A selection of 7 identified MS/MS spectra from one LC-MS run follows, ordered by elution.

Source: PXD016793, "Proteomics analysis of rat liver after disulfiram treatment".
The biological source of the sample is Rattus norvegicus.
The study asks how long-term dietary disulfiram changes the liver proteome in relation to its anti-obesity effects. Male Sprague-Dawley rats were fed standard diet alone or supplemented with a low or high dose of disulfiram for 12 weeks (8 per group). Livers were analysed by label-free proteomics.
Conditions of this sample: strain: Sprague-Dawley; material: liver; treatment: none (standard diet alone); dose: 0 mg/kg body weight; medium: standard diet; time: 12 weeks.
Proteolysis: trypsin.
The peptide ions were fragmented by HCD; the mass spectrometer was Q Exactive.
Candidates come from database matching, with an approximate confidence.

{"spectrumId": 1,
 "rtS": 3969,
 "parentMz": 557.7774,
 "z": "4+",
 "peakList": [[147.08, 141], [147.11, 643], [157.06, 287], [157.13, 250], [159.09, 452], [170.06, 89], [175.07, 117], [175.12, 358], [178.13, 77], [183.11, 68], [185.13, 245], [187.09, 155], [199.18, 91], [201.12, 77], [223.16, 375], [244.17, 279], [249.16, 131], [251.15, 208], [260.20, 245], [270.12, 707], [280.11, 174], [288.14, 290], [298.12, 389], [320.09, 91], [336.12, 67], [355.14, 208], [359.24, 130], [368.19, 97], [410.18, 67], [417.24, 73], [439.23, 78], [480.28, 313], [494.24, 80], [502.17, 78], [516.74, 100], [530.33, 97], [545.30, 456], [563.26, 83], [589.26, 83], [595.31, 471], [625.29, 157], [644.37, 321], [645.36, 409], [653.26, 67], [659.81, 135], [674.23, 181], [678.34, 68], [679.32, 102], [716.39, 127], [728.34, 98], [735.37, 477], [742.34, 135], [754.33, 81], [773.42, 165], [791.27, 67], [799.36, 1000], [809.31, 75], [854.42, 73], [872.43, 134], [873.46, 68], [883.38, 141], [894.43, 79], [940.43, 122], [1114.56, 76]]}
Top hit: HIDGAYVYRNEHEVGEAIR, probability 90%
Ion assignments: {"y5": 545.30, "a2": 223.16, "y1": 175.12, "y6": 644.37, "b2": 251.15, "y7": 773.42, "b11^2": 659.81, "y3": 359.24, "b12^2": 728.34, "b5": 494.24}

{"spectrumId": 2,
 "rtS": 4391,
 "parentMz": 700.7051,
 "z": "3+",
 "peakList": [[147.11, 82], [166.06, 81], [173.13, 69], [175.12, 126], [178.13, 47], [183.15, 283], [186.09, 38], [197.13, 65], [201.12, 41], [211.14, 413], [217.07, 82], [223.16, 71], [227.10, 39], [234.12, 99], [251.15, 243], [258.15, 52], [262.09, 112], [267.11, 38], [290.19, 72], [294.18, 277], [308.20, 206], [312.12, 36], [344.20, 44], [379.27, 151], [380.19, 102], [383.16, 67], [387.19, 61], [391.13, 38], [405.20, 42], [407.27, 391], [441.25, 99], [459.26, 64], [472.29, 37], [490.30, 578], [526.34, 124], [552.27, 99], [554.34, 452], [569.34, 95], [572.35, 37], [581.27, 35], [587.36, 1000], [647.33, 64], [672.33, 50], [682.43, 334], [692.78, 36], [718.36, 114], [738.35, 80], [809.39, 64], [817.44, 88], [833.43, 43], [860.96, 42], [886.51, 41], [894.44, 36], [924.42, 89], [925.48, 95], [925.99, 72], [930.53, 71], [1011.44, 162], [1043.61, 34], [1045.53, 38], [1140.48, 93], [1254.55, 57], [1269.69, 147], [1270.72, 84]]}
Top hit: LHEVGGTHPELLVAHAYTR, probability 90%
Ion assignments: {"b2": 251.15, "y11": 1269.69, "y1": 175.12, "y6": 718.36, "b3": 380.19, "y17^2": 925.48, "y7": 817.44, "a2": 223.16, "y8": 930.53, "y5": 647.33, "y16^2": 860.96, "y9": 1043.61}
Probable second peptide in the scan: M(ox)NESDAWFEEK (2+), giving y1 147.11, b2 262.09, b3 391.13, y3 405.20, y4 552.27, y5 738.35, y6 809.39, y8 1011.44, y9 1140.48

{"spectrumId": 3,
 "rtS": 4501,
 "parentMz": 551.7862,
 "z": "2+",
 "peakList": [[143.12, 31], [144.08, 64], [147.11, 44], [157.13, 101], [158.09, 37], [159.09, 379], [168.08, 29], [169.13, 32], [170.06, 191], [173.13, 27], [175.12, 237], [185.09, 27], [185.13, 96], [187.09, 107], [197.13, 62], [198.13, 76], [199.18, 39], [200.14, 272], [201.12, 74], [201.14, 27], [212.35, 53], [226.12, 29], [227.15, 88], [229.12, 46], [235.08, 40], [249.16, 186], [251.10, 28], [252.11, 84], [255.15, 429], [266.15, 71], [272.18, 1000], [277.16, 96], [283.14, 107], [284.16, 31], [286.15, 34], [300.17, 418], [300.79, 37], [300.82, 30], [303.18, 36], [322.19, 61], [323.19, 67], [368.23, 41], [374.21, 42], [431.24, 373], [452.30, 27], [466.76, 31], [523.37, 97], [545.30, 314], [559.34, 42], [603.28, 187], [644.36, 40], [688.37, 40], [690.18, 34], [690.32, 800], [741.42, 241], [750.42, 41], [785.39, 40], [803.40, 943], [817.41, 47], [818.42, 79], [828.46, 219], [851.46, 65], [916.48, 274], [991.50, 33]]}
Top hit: WLISGDGAQR, probability 99%
Ion assignments: {"a2": 272.18, "y8": 803.40, "y7": 690.32, "b2": 300.17, "imm(W)": 159.09, "y4": 431.24, "y9": 916.48, "y1": 175.12, "y6": 603.28, "int IS": 201.12, "y3": 374.21, "y8-H2O": 785.39, "y1-NH3": 158.09, "y2": 303.18, "y2-NH3": 286.15, "int IS-CO": 173.13}

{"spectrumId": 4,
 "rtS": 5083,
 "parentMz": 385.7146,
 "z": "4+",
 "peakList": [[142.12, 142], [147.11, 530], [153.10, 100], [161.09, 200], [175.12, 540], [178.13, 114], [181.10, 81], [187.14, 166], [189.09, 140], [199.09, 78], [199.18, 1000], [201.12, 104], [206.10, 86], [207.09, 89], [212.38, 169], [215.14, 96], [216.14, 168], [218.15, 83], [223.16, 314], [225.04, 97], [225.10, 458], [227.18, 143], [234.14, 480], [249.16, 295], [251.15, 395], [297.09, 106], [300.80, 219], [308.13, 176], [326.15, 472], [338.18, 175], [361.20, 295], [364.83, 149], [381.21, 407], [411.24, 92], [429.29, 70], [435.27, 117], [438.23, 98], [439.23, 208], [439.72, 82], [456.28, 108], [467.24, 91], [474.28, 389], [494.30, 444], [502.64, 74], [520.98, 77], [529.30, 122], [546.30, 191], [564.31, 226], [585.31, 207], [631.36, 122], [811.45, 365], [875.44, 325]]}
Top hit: LITSHLPM(ox)HLFSK, probability 99%
Ion assignments: {"a2": 199.18, "y1": 147.11, "y2": 234.14, "int TSH": 326.15, "y4": 494.30, "y3": 381.21, "y7-CH4SO": 811.45, "y7": 875.44, "int ITSH": 439.23, "int TSH-H2O": 308.13, "int SHL": 338.18, "y2-H2O": 216.14, "b2": 227.18, "y5": 631.36, "y7^2": 438.23}

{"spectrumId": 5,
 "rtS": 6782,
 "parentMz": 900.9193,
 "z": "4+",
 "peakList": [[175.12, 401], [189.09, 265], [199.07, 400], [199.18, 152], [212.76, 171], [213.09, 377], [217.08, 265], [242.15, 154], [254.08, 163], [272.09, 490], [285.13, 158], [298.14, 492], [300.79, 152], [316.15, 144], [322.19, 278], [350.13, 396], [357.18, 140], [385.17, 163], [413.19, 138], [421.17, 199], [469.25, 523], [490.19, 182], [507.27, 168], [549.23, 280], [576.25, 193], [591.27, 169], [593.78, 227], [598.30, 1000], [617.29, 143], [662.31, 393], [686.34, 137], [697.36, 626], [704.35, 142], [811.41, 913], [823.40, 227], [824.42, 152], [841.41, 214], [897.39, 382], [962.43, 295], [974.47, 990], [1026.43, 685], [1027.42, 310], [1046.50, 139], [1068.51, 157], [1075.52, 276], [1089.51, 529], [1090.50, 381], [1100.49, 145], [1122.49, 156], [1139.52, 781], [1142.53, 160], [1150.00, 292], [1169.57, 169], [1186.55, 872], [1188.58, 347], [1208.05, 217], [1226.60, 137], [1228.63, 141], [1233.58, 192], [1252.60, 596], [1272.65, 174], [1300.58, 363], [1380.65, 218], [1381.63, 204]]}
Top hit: ESVLQFHPQANIEAHHDSIM(ox)NPDYNVEFFR, probability 90%
Ion assignments: {"y4": 598.30, "y7": 974.47, "y6": 811.41, "y9": 1186.55, "y5": 697.36, "y8": 1089.51, "y3": 469.25, "b3-H2O": 298.14, "y1": 175.12, "b2-H2O": 199.07, "int PD": 213.09, "y10": 1300.58, "y2": 322.19, "a2": 189.09, "b2": 217.08, "y9^2": 593.78, "b7-H2O": 823.40, "y23^2": 1380.65, "b21^2": 1208.05, "b7": 841.41, "b11-H2O": 1233.58, "int NPDY": 490.19, "b20-NH3^2": 1142.53, "int FH": 285.13, "b19-H2O^2": 1068.51, "int LQ": 242.15, "b3": 316.15, "b11-H2O^2": 617.29, "int NIE": 357.18, "int QFH": 413.19, "b6-H2O": 686.34}

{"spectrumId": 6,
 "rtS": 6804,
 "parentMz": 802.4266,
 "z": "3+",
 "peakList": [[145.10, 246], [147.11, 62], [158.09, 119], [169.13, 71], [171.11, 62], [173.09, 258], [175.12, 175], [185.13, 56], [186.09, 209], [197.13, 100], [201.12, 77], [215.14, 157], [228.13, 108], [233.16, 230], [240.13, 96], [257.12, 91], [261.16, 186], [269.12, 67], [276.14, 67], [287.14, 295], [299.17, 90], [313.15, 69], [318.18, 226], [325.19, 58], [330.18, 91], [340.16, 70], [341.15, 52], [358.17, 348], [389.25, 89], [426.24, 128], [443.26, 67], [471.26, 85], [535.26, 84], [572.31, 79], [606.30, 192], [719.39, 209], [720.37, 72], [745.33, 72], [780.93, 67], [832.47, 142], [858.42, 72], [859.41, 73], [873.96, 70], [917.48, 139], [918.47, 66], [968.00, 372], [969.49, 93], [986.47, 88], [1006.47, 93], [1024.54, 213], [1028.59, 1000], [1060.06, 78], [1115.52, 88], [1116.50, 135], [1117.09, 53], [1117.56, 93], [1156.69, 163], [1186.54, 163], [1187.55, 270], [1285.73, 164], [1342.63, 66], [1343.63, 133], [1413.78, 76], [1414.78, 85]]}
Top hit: TANALTSADFQEKPVIIASC(cam)LR, probability 90%
Ion assignments: {"y9": 1028.59, "y17^2": 968.00, "b4": 358.17, "b3": 287.14, "b2": 173.09, "a2": 145.10, "y18^2": 1024.54, "int AN": 186.09, "y6": 719.39, "y5": 606.30, "y1": 175.12, "y11": 1285.73, "y10": 1156.69, "int LT": 215.14, "y7": 832.47, "y16^2": 917.48, "y1-NH3": 158.09, "int PV": 197.13, "int ANA": 257.12, "a4": 330.18, "int NAL": 299.17, "y12 isotope": 1414.78, "b5": 471.26, "y4": 535.26, "b6": 572.31, "y19^2": 1060.06, "y12": 1413.78, "int PV-CO": 169.13, "b4-H2O": 340.16, "y15^2": 873.96, "int FQ": 276.14, "b3-H2O": 269.12, "y13^2": 780.93, "a5": 443.26, "int AL": 185.13, "y20^2": 1117.09, "b4-NH3": 341.15}

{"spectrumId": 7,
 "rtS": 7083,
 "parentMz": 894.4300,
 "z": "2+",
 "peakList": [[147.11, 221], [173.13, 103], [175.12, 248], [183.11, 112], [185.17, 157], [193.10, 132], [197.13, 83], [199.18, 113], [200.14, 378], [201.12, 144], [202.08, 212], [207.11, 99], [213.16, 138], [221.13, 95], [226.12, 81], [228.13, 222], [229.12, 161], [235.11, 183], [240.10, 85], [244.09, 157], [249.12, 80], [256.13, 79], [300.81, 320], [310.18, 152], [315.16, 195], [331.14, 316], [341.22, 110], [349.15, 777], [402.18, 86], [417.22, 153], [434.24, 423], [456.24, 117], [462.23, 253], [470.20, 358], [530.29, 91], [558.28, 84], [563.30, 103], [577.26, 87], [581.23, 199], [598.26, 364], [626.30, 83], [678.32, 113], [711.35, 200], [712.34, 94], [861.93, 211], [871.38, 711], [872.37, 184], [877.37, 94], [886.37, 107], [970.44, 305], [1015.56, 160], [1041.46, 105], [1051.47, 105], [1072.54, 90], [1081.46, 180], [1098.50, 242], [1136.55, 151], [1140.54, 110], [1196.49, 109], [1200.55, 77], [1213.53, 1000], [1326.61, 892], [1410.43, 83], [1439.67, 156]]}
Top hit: FSNILDQVC(cam)IQC(cam)YK, probability 99%
Ion assignments: {"y9": 1213.53, "y10": 1326.61, "b3": 349.15, "y6": 871.38, "a4": 434.24, "int NI-CO": 200.14, "y4": 598.26, "y3": 470.20, "b3-H2O": 331.14, "y7": 970.44, "b4": 462.23, "y8": 1098.50, "int NI": 228.13, "y1": 147.11, "int SN": 202.08, "y5": 711.35, "y4-NH3": 581.23, "int SNI": 315.16, "b2": 235.11, "y8-NH3": 1081.46, "int LD": 229.12, "int DQ": 244.09, "y2": 310.18, "int LD-CO": 201.12, "int NIL": 341.22, "y9-NH3": 1196.49, "a2": 207.11, "int C(cam)IQ": 402.18}